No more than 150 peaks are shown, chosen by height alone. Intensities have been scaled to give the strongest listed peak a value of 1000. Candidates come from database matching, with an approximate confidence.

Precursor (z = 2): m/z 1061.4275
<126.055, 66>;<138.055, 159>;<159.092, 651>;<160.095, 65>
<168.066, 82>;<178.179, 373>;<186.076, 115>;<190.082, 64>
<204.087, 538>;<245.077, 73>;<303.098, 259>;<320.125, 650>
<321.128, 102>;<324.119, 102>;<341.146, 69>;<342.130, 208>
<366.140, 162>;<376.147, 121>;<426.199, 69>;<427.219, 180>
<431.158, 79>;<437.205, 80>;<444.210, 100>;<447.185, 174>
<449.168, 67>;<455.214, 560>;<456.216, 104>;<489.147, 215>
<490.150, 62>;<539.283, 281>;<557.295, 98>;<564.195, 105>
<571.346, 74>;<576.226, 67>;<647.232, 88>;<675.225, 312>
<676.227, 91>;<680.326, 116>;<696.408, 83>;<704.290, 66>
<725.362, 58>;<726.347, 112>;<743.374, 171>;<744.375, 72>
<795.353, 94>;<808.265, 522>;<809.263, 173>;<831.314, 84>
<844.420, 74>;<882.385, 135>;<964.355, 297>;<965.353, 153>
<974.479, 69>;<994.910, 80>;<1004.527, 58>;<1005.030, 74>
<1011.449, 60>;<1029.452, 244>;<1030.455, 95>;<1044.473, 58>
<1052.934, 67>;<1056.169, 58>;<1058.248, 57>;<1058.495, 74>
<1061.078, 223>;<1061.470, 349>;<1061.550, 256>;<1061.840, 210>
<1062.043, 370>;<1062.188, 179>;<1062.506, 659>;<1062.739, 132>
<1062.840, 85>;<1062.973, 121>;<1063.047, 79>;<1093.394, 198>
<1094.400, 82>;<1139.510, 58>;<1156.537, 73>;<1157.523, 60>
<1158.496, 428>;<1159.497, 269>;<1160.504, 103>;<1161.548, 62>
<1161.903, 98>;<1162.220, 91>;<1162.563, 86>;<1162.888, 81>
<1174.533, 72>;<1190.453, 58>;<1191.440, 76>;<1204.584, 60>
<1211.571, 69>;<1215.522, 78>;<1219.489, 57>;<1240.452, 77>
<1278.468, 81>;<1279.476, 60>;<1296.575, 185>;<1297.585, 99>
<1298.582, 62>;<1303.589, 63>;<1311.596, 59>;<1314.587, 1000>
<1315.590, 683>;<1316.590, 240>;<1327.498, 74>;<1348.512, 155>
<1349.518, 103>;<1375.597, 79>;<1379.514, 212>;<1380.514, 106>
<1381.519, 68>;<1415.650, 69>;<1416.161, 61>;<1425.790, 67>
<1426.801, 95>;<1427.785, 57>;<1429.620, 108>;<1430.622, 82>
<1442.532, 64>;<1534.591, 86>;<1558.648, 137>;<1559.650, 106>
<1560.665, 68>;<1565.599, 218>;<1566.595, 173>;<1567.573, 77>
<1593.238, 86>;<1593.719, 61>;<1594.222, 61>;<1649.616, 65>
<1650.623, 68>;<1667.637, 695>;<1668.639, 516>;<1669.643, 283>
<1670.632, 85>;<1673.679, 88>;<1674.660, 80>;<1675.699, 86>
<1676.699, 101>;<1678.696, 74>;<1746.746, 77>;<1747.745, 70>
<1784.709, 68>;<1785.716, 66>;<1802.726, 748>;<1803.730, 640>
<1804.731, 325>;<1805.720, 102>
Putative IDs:
1. EDPLPQDSFEGVDEDEWD	very high
Modified residues: none
Elemental formula: C91H124N20O39
Error: +3.3 ppm
Explained intensity: 56%
Backbone bonds with an ion: 14 of 17
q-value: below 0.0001
Measured neutral mass: 2120.840 Da
Stretches of unproven order: E1-D2, P5-Q6, W17-D18
Assigned peaks: 320.125 is y(2) +WD | 449.168 is y(3) +E | 564.195 is y(4) +D | 808.265 is y(6) +DE | 964.355 is y(8) +GV | 1093.394 is y(9) +E | 1327.498 is y(11) +SF | 1442.532 is y(12) +D | 1667.637 is y(14) +PQ | 245.077 is b(2) +ED | 342.130 is b(3) +P | 455.214 is b(4) +L | 680.326 is b(6) +PQ | 795.353 is b(7) +D | 882.385 is b(8) +S | 1029.452 is b(9) +F | 1158.496 is b(10) +E | 1215.522 is b(11) +G | 1314.587 is b(12) +V | 1429.620 is b(13) +D | 1558.648 is b(14) +E | 1673.679 is b(15) +D | 1802.726 is b(16) +E | 431.158 is y(3)-H2O | 675.225 is y(5)-H2O | 1649.616 is y(14)-H2O | 324.119 is b(3)-H2O | 437.205 is b(4)-H2O | 1011.449 is b(9)-H2O | 1296.575 is b(12)-H2O | 1784.709 is b(16)-H2O | 427.219 is a(4) | 341.146 is internal PQD | 489.147 is internal DEDE | 704.290 is internal PQDSFE | 159.092 is imm. W | 160.095 is imm. W M+1 | 321.128 is y(2) M+1 | 456.216 is b(4) M+1 | 490.150 is internal DEDE M+1 | 676.227 is y(5)-H2O M+1 | 809.263 is y(6) M+1 | 965.353 is y(8) M+1 | 1030.455 is b(9) M+1 | 1094.400 is y(9) M+1 | 1159.497 is b(10) M+1 | 1160.504 is b(10) M+2 | 1297.585 is b(12)-H2O M+1 | 1298.582 is b(12)-H2O M+2 | 1315.590 is b(12) M+1 | 1316.590 is b(12) M+2 | 1430.622 is b(13) M+1 | 1559.650 is b(14) M+1 | 1560.665 is b(14) M+2 | 1650.623 is y(14)-H2O M+1 | 1668.639 is y(14) M+1 | 1669.643 is y(14) M+2 | 1785.716 is b(16)-H2O M+1 | 1803.730 is b(16) M+1 | 1804.731 is b(16) M+2 | 1805.720 is b(16) M+3

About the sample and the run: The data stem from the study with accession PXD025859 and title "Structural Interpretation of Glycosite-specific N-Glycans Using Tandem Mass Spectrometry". Sample details: organism: Mus musculus; material: brain; treatment: untreated; extract: MAX glycopeptide enrichment. Protease used: trypsin. Spectra from Orbitrap Fusion Lumos, fragmentation method HCD.